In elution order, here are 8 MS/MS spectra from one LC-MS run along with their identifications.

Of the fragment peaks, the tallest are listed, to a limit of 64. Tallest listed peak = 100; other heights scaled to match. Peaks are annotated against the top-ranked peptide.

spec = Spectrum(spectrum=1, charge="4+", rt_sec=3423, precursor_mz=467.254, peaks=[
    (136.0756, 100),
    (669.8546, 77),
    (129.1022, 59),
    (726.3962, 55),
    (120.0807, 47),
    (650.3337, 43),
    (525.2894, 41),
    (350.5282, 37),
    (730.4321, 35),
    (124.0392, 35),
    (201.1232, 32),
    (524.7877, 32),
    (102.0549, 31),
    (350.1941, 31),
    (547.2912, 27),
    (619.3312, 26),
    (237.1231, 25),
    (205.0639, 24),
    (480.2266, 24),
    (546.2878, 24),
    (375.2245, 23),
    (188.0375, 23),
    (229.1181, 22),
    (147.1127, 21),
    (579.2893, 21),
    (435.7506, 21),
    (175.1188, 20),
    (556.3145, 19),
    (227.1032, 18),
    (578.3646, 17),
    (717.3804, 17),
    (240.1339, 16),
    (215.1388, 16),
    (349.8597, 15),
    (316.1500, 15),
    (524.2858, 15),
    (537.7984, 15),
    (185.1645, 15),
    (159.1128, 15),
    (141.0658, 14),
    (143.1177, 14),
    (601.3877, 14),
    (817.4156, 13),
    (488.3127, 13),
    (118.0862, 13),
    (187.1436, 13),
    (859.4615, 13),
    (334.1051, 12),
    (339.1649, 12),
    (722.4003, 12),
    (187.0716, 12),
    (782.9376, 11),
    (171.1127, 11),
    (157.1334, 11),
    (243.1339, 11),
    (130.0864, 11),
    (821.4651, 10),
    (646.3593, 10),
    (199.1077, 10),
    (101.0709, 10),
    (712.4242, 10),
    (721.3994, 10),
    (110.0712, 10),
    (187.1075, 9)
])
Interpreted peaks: 102.0549 -> immonium E; 129.1022 -> y1-H2O; 130.0864 -> y1-NH3; 136.0756 -> immonium Y; 147.1127 -> y1; 159.1128 -> a2; 187.1075 -> b2; 316.1500 -> int SDI; 537.7984 -> y9++; 619.3312 -> y10++; 669.8546 -> y11++; 726.3962 -> y12++; 782.9376 -> y13++; 859.4615 -> y7
Interpretation: VSDIITYSKEEANRLK (99%)
Intensity explained: 32%
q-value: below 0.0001
Measured neutral mass: 1864.987 Da

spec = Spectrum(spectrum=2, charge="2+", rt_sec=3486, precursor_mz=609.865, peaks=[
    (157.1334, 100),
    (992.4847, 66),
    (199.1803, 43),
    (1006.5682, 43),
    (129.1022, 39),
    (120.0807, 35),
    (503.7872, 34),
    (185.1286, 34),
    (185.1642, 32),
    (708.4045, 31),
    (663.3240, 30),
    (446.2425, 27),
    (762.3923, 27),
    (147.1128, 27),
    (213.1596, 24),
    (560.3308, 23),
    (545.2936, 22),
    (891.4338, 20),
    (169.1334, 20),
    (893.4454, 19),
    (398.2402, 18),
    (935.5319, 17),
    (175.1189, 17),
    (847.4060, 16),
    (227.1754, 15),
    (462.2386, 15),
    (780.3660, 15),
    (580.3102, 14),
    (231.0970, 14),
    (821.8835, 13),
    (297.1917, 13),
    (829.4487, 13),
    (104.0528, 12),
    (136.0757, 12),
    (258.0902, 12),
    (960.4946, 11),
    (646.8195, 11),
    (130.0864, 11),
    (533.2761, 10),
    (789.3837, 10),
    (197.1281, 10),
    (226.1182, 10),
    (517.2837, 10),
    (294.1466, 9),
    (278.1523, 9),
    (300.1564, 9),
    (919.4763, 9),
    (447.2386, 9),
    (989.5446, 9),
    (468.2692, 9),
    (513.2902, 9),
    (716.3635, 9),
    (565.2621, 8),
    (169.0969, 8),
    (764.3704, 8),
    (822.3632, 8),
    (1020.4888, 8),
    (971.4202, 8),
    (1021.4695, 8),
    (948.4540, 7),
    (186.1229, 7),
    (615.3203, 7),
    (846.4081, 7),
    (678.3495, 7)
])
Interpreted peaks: 136.0757 -> immonium Y; 175.1189 -> y1; 185.1642 -> a2; 213.1596 -> b2; 398.2402 -> b4; 468.2692 -> y7++; 503.7872 -> y8++; 560.3308 -> y9++; 580.3102 -> y4; 708.4045 -> y5; 935.5319 -> y7; 989.5446 -> y8-NH3; 1006.5682 -> y8
Interpretation: VLANIKEYIR (99%)
Intensity explained: 24%
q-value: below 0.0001
Measured neutral mass: 1217.715 Da
Probably mixed in: ALDSFSGKDQMIAPAM[+15.9949]K (3+, m/z 609.29): 147.1128 -> y1; 185.1286 -> b2; 294.1466 -> y2; 300.1564 -> b3; 462.2386 -> y4; 533.2761 -> y5; 1020.4888 -> y9

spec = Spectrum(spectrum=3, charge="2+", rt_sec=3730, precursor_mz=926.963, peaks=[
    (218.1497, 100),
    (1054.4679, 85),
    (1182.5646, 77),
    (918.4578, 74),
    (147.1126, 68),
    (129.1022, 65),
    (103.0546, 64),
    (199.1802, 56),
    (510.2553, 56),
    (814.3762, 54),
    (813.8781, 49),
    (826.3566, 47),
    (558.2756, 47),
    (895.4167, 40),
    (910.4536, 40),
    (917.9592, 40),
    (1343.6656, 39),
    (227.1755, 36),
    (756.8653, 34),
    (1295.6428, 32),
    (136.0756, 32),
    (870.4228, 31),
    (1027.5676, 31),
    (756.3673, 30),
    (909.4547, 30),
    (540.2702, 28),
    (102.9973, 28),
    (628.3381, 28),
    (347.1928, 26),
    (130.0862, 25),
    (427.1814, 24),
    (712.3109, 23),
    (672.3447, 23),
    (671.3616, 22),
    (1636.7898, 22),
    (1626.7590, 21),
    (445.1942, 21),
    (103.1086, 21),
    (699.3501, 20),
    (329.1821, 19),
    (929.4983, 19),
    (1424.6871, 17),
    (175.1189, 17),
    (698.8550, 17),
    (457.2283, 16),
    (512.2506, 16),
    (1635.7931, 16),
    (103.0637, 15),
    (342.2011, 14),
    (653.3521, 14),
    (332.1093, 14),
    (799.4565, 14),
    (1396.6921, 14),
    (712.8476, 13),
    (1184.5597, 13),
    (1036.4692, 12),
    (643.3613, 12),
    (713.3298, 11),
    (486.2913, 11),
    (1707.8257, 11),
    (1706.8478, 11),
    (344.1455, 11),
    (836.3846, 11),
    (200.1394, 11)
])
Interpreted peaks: 129.1022 -> y1-H2O; 130.0862 -> y1-NH3; 136.0756 -> immonium Y; 147.1126 -> y1; 199.1802 -> a2; 200.1394 -> y2-H2O; 218.1497 -> y2; 227.1755 -> b2; 329.1821 -> y3-H2O; 332.1093 -> int DDT; 342.2011 -> b3; 344.1455 -> int LDD; 347.1928 -> y3; 445.1942 -> int LDDT; 457.2283 -> b4; 510.2553 -> y4; 540.2702 -> b5-H2O; 558.2756 -> b5; 643.3613 -> a6; 653.3521 -> b6-H2O; 671.3616 -> b6; 672.3447 -> b12++; 698.8550 -> y12++; 712.3109 -> y6; 756.3673 -> y13++; 756.8653 -> y13++ M+1; 799.4565 -> b7; 813.8781 -> y14++; 814.3762 -> y14++ M+1; 826.3566 -> y7; 870.4228 -> y15++; 917.9592 -> p-H2O++; 918.4578 -> p-NH3++; 1027.5676 -> b9; 1036.4692 -> y9-H2O; 1054.4679 -> y9; 1182.5646 -> y10; 1295.6428 -> y11; 1343.6656 -> b12; 1396.6921 -> y12; 1626.7590 -> y14; 1635.7931 -> b14; 1636.7898 -> b14 M+1
Interpretation: ILDDTLKEVNSDYEAK (99%)
Intensity explained: 76%
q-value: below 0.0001
Measured neutral mass: 1851.911 Da

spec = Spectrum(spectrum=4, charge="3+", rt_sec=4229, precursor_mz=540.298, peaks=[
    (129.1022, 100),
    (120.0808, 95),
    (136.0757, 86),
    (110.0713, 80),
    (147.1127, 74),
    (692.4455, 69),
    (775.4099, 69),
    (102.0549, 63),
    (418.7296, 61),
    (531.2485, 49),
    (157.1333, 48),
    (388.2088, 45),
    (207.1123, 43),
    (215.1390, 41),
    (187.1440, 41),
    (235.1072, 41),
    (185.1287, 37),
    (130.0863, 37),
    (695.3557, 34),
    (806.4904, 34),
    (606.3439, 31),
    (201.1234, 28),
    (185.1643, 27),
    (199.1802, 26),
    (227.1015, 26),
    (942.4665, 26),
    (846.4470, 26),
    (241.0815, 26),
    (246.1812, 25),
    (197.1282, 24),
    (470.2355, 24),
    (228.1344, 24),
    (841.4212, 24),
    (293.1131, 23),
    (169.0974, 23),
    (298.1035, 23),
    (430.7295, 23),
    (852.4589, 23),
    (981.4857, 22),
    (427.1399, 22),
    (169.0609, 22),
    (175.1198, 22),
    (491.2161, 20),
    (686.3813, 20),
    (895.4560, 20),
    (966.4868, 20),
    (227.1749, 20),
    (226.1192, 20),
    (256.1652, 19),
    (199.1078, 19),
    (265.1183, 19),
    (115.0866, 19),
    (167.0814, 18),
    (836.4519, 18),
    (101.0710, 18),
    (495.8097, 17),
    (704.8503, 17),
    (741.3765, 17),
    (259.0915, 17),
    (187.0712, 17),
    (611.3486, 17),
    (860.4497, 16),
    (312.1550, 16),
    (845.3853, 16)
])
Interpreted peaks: 102.0549 -> a1; 110.0713 -> immonium H; 129.1022 -> y1-H2O; 130.0863 -> y1-NH3; 147.1127 -> y1; 169.0609 -> b2-H2O; 187.0712 -> b2; 246.1812 -> y2; 256.1652 -> int LAA; 298.1035 -> b3-H2O; 495.8097 -> y9++; 692.4455 -> y6; 806.4904 -> y7
Interpretation: EGEELAALNPHIVVK (90%)
Intensity explained: 28%
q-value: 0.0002
Measured neutral mass: 1617.872 Da

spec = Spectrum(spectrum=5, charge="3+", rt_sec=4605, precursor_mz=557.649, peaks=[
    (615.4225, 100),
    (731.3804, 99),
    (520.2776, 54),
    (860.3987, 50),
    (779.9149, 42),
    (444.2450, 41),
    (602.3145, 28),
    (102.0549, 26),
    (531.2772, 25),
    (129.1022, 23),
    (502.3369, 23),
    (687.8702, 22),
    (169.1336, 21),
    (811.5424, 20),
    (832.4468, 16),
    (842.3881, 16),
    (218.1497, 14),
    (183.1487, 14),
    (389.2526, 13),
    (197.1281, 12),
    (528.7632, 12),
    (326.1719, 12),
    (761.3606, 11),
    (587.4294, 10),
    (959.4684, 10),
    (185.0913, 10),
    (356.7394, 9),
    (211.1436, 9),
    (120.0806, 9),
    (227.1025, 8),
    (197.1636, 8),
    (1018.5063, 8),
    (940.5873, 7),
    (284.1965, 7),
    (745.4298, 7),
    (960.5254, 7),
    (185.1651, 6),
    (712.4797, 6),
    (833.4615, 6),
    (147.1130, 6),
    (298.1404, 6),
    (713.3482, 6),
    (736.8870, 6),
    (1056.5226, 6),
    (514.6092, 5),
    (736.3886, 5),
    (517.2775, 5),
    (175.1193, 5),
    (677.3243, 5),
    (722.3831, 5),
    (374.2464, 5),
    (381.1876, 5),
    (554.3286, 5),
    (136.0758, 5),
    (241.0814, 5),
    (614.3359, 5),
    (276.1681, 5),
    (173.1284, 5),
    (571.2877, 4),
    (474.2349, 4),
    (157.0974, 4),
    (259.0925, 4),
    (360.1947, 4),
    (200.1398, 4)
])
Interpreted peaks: 102.0549 -> immonium E; 120.0806 -> immonium F; 129.1022 -> y1-H2O; 147.1130 -> y1; 157.0974 -> int SP-CO; 169.1336 -> int PV-CO; 183.1487 -> int LP-CO; 185.0913 -> int SP; 197.1281 -> int PV; 200.1398 -> y2-H2O; 211.1436 -> int LP; 218.1497 -> y2; 227.1025 -> int PE; 241.0814 -> int EE-H2O; 259.0925 -> int EE; 276.1681 -> b2; 298.1404 -> int PEA; 326.1719 -> int PVE; 356.7394 -> b6++; 374.2464 -> int FLL; 389.2526 -> b3; 444.2450 -> y4; 502.3369 -> b4; 528.7632 -> y10++; 531.2772 -> y5; 587.4294 -> a5; 602.3145 -> y6; 615.4225 -> b5; 712.4797 -> b6; 713.3482 -> y7-H2O; 811.5424 -> b7; 842.3881 -> y8-H2O; 860.3987 -> y8; 940.5873 -> b8; 959.4684 -> y9; 1056.5226 -> y10
Interpretation: KFLLLPVEEASPEAK (99%)
Intensity explained: 61%
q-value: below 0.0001
Measured neutral mass: 1669.925 Da

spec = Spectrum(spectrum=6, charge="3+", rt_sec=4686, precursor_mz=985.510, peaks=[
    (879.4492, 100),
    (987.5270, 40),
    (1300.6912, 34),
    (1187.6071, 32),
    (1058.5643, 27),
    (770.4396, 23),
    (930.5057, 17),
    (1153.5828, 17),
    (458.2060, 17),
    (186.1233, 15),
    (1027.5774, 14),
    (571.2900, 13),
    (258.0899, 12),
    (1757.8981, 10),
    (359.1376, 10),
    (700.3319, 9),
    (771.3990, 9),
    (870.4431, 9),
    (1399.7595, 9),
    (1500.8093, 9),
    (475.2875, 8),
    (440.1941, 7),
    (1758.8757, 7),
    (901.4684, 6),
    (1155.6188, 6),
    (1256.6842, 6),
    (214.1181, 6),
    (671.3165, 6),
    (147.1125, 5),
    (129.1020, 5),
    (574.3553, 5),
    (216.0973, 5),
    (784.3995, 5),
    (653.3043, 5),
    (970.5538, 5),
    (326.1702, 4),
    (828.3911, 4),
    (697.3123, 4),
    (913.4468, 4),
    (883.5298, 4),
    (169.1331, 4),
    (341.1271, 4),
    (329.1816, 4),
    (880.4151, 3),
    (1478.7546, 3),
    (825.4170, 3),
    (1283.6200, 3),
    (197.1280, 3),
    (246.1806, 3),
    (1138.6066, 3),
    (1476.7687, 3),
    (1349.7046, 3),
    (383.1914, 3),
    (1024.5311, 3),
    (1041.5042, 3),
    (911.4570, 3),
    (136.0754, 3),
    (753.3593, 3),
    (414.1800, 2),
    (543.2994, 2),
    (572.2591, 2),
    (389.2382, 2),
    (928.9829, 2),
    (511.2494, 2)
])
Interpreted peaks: 129.1020 -> y1-H2O; 136.0754 -> immonium Y; 147.1125 -> y1; 216.0973 -> b2; 326.1702 -> int EPV; 329.1816 -> b3; 383.1914 -> int PVEG; 389.2382 -> y3; 511.2494 -> int PANVE; 770.4396 -> y7; 883.5298 -> y8; 901.4684 -> y17++; 911.4570 -> b9; 970.5538 -> y9; 1024.5311 -> b10; 1027.5774 -> y10; 1138.6066 -> y11-NH3; 1153.5828 -> b11; 1256.6842 -> y12; 1349.7046 -> b13; 1476.7687 -> y14; 1478.7546 -> b14
Interpretation: TNLKPEGGNLEPVEGYTQGSLPANVEIK (99%)
Intensity explained: 21%
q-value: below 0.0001
Measured neutral mass: 2953.508 Da
Probably mixed in: NVPC[+57.0215]TVIEAGPC[+57.0215]VVTQVK (2+, m/z 986.01): 214.1181 -> b2; 246.1806 -> y2; 475.2875 -> y4; 574.3553 -> y5; 671.3165 -> b6; 784.3995 -> b7; 913.4468 -> b8; 930.5057 -> y8; 987.5270 -> y9; 1041.5042 -> b10; 1058.5643 -> y10; 1187.6071 -> y11; 1300.6912 -> y12; 1399.7595 -> y13; 1500.8093 -> y14; 1757.8981 -> y16

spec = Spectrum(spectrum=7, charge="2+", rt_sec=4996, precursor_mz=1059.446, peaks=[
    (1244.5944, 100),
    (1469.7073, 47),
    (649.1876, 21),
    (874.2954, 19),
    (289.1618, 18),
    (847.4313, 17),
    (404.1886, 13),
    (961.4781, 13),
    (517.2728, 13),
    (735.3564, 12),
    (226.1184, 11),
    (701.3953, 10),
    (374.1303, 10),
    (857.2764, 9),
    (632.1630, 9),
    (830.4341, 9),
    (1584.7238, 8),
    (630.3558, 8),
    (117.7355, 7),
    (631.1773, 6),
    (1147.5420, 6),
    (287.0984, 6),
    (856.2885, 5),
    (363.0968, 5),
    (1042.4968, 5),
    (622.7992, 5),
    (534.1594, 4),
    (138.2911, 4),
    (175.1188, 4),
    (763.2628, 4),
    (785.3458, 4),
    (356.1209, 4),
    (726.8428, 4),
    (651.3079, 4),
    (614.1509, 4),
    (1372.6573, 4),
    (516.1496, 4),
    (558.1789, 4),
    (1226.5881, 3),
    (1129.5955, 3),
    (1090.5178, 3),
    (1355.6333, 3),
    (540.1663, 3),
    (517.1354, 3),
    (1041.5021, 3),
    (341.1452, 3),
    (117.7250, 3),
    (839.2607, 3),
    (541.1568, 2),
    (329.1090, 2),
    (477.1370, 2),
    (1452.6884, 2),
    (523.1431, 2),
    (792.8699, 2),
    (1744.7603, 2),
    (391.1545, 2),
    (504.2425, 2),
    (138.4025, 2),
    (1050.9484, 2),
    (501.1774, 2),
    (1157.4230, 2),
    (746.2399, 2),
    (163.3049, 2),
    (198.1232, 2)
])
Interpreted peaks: 175.1188 -> y1; 198.1232 -> int PQ-CO; 226.1184 -> int PQ; 287.0984 -> b3; 289.1618 -> y2; 341.1452 -> int DPQ; 356.1209 -> b4-H2O; 363.0968 -> int SC[+57.0215]D; 374.1303 -> b4; 404.1886 -> y3; 477.1370 -> int NSC[+57.0215]D; 501.1774 -> int C[+57.0215]DPQ; 516.1496 -> b5-H2O; 517.1354 -> b5-NH3; 517.2728 -> y4; 534.1594 -> b5; 622.7992 -> y11++; 630.3558 -> y5; 631.1773 -> b6-H2O; 632.1630 -> b6-NH3; 649.1876 -> b6; 701.3953 -> y6; 726.8428 -> y13-NH3++; 735.3564 -> y13++; 746.2399 -> b7; 792.8699 -> y14++; 830.4341 -> y7; 856.2885 -> b8-H2O; 857.2764 -> b8-NH3; 874.2954 -> b8; 961.4781 -> y8; 1090.5178 -> y9; 1147.5420 -> y10; 1157.4230 -> b11; 1226.5881 -> y11-H2O; 1244.5944 -> y11; 1355.6333 -> y12-NH3; 1372.6573 -> y12; 1452.6884 -> y13-NH3; 1469.7073 -> y13; 1584.7238 -> y14; 1744.7603 -> y15
Interpretation: DGNSC[+57.0215]DPQPGEMEALLDNR (99%)
Intensity explained: 83%
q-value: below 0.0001
Measured neutral mass: 2116.877 Da

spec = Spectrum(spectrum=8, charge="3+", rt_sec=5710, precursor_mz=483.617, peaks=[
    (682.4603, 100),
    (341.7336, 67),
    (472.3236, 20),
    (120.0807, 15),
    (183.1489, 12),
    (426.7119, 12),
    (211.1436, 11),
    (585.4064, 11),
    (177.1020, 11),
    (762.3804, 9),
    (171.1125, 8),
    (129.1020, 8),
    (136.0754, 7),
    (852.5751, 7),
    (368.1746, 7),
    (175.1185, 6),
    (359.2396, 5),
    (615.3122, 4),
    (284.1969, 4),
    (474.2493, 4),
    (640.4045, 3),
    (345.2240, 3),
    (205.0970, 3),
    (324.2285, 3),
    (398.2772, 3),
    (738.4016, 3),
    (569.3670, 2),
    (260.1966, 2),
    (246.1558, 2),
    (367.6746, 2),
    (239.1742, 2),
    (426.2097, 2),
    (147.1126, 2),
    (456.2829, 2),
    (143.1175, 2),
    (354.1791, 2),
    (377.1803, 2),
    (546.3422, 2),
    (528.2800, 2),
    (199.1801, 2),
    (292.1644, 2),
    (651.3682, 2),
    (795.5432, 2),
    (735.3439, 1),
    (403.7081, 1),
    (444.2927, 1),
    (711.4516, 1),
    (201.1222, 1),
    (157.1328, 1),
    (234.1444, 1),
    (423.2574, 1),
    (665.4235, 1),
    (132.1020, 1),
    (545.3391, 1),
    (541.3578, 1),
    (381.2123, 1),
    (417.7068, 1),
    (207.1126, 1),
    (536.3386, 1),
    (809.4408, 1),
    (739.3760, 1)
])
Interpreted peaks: 132.1020 -> y1; 136.0754 -> immonium Y; 211.1436 -> b2-NH3; 260.1966 -> y2; 423.2574 -> y3; 456.2829 -> b4; 536.3386 -> y4; 569.3670 -> b5; 640.4045 -> b6; 651.3682 -> y5; 738.4016 -> y6; 809.4408 -> y7
Interpretation: KVDLLAASDLYKL (90%)
Intensity explained: 9%
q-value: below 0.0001
Measured neutral mass: 1447.829 Da
Probably mixed in: LGIPLLIAR (2+, m/z 483.33): 171.1125 -> b2; 175.1185 -> y1; 246.1558 -> y2; 284.1969 -> b3; 359.2396 -> y3; 472.3236 -> y4; 585.4064 -> y5; 682.4603 -> y6; 795.5432 -> y7

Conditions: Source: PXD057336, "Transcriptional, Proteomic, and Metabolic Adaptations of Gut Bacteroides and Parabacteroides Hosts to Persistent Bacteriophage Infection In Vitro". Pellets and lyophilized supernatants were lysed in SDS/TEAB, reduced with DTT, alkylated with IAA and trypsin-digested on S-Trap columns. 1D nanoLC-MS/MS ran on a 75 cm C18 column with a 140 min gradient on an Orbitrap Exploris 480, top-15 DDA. Peptides were produced with trypsin as the protease. The mass spectrometer used was Orbitrap Exploris 480, with HCD as the fragmentation method.